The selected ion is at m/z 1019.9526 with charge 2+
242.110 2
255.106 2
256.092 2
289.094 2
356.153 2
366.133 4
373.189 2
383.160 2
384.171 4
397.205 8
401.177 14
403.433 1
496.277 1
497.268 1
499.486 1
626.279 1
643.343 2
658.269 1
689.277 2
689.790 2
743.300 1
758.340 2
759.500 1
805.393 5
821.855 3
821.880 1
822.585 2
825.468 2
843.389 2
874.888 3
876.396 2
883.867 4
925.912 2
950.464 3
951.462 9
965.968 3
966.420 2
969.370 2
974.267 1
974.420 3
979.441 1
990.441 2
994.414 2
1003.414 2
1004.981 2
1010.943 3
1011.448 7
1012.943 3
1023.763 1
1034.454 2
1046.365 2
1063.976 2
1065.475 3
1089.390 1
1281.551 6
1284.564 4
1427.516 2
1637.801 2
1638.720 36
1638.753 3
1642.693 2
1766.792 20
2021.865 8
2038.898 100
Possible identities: {"[Carbamidomethyl]-NTQPIM[Oxidation]DTDGSYFVYSK": "70%"}
Neutral mass: 2037.891 Da
Explained peaks: p 2038.898; y14 1638.720; y15 1766.792; b3 401.177; y3 397.205; p-NH3(2+) 1011.448; y11 1281.551; y15-H2O(2+) 874.888; y8 950.464; b8 974.420; y9 1065.475; p-H2O(2+) 1010.943; y5 643.343; internal PIM[Oxidation]DTD 689.277; b2-H2O 255.106; a3 373.189; b3-H2O 383.160; b2-NH3 256.092; b6 758.340; y7-NH3 876.396; y16-NH3(2+) 925.912; b14 1642.693; y4 496.277

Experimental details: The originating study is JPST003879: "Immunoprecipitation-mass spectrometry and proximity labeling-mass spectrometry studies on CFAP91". Taxon: Mus musculus. Sample details: method: nanoLC-MS/MS, timsTOF Pro. The proteins were cleaved with trypsin.